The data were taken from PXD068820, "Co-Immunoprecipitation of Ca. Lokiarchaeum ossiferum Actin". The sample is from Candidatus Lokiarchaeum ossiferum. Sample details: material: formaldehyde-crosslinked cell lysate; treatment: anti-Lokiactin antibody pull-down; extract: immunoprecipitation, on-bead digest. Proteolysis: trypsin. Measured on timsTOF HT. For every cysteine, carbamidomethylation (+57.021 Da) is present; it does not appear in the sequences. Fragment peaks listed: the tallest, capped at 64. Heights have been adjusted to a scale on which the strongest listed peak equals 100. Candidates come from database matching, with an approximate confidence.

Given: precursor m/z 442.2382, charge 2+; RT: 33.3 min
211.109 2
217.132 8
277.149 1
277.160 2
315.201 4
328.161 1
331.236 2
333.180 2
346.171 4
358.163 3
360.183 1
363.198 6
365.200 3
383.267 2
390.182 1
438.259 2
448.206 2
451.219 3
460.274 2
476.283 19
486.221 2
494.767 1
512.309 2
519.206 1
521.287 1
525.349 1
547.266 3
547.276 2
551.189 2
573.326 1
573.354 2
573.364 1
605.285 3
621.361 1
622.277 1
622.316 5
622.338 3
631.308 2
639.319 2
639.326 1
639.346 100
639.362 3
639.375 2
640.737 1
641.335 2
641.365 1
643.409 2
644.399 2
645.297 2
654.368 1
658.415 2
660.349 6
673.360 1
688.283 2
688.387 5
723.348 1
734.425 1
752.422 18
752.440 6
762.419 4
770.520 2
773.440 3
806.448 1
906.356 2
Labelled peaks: 363.198 = y3 +STR | 476.283 = y4 +L | 639.346 = y5 +Y | 752.422 = y6 +I | 346.171 = y3-NH3 | 622.316 = y5-NH3 | 734.425 = y6-H2O | 390.182 = b3-H2O
Rank 1: MIYLSTR - 0.99
Modified residues: none
Error: -1.7 ppm
Protein: Uncharacterized protein (NEF87_003302, A0ABY6HXE3)
Organism: Candidatus Lokiarchaeum
Stretches of unproven order: S5-R7